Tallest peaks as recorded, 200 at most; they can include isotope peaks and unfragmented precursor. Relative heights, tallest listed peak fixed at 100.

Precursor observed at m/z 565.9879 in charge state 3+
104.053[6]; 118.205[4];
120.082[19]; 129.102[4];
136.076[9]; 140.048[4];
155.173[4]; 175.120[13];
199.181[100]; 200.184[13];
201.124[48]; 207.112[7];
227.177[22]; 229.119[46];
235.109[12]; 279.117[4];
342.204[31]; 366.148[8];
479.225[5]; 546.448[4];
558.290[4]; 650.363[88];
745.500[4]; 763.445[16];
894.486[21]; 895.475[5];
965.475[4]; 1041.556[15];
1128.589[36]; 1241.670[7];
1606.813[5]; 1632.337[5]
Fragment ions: {"104.053": "M immonium", "120.082": "F immonium", "136.076": "Y immonium", "175.120": "y1", "199.181": "a2", "200.184": "a2 M+1", "201.124": "int. LS", "207.112": "int. SF-CO", "227.177": "b2", "229.119": "int. ID", "235.109": "int. SF", "279.117": "int. FM", "342.204": "b3", "366.148": "int. SFM", "650.363": "y5", "763.445": "y6", "894.486": "y7", "1041.556": "y8", "1128.589": "y9", "1241.670": "y10"}
Candidate: LIDLLSFMLPSYKR
Confidence: 99%
Other candidates: -
Chemical formula: C80H130N18O20S | Error: -0.6 ppm | Bonds covered: 9 of 13 | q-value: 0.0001 | Source protein: Nucleotide-binding protein YvcJ (yvcJ, O06973) | Protein's organism: Bacillus subtilis | Measured neutral mass: 1694.942 Da

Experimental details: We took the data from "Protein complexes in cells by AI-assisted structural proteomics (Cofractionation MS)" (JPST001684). In terms of species, the sample is from Bacillus subtilis subsp. subtilis str. 168. B. subtilis 168 cells crosslinked in cell with DSSO or untreated, lysed, native size-exclusion co-fractionation, trypsin digestion, C18 cleanup; label-free LC-MS/MS on Q Exactive HF with Ultimate 3000, 90 min gradient; MaxQuant peak lists. Sample conditions: strain: 168. The proteins were cleaved with trypsin.